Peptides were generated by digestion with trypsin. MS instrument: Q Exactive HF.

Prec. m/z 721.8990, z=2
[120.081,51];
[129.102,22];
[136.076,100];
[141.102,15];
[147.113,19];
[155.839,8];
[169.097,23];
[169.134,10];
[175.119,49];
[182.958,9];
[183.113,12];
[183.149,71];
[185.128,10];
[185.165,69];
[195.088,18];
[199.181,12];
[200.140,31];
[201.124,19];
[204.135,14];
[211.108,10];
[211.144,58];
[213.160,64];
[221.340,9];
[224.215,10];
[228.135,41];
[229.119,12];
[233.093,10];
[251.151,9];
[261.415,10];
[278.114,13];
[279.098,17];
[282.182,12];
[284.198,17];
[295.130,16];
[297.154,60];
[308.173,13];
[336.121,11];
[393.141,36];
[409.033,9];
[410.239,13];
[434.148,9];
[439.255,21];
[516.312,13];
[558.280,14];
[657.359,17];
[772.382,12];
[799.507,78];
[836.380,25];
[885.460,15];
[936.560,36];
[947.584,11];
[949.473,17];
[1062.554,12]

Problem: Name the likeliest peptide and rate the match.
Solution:
#1 LVAPLIDVM[Oxidation]AEAGK, 99%

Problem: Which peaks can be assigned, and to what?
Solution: 185.165 -> a2; 213.160 -> b2; 836.380 -> y8; 129.102 -> y1-H2O; 147.113 -> y1; 657.359 -> y7-CH4SO; 949.473 -> y9; 284.198 -> b3; 204.135 -> y2; 1062.554 -> y10; 772.382 -> y8-CH4SO
Another precursor seems to contribute: GGYDIHGLILVER [z=2] - 175.119 -> y1; 278.114 -> b3; 393.141 -> b4; 516.312 -> y4; 799.507 -> y7